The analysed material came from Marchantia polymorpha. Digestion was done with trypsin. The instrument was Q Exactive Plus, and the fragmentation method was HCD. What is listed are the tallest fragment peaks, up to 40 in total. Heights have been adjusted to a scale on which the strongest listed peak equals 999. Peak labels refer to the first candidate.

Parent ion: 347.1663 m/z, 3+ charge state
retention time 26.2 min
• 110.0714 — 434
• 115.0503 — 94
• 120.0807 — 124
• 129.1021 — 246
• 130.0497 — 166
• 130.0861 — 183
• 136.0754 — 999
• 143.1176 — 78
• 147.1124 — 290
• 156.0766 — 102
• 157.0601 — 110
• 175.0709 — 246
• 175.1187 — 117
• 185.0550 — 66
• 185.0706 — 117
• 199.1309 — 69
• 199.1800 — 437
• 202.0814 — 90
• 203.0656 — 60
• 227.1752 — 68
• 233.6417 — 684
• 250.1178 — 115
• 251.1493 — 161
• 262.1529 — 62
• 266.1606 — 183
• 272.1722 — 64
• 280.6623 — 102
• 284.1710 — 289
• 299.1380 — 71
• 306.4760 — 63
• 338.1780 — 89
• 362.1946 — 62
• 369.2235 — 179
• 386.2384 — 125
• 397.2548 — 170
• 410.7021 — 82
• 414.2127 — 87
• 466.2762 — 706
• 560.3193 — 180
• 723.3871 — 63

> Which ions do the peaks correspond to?
147.1124 (y1) | 284.1710 (y2) | 397.2548 (y3) | 199.1309 (y3 2+) | 560.3193 (y4) | 280.6623 (y4 2+) | 723.3871 (y5) | 362.1946 (y5 2+) | 203.0656 (b2) | 129.1021 (y1-H2O) | 130.0861 (y1-NH3) | 266.1606 (y2-H2O) | 410.7021 (y6-NH3 2+) | 185.0550 (b2-H2O) | 175.0709 (a2) | 202.0814 (int. SN) | 251.1493 (int. IH) | 414.2127 (int. YIH) | 110.0714 (immonium H) | 136.0754 (immonium Y)

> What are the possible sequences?
DSNYYIHK
Confidence: near certain, 99%

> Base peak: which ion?
The ion immonium Y gives the peak at m/z 136.0754; it corresponds to the immonium ion of tyrosine.